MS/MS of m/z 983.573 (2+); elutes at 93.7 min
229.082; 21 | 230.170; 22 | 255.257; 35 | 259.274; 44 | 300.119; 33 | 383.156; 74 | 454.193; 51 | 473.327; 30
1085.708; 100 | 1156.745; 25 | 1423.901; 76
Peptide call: [Acetyl]-ADATAAPAVAPAK[TMT6plex]SPK[TMT6plex]
Certainty: very likely, 90%
Modified residues: acetylation on the N-terminus, a TMT 6/10/11-plex tag on K13 and a TMT 6/10/11-plex tag on K16
Molecular formula: C82[13C]8H150N20[15N]2O26
Calculated monoisotopic mass: 1965.1301 Da
Matched intensity: 85%
Bonds covered: 6 of 15
Neutral mass: 1965.131 Da
Identified fragments: 229.082 is b2, 230.170 is whole tag, 300.119 is b3, 383.156 is b4-H2O, 454.193 is b5-H2O, 473.327 is y2, 1085.708 is y6, 1156.745 is y7, 1423.901 is y10

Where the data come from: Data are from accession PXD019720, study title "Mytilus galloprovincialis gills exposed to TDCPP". Sample origin: Mytilus galloprovincialis. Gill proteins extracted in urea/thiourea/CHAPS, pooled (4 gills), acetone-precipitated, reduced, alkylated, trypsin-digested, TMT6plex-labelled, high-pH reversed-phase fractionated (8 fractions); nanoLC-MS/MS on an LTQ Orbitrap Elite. Sample conditions: run type: fraction series; material: gills; mixed conditions: control, solvent control (acetone) and TDCPP 10 µg/L at 7 and 28 days; extract: high pH reversed-phase peptide fraction; fraction: fraction 4. The enzyme used for digestion was trypsin. Instrument for these spectra: LTQ Orbitrap Elite.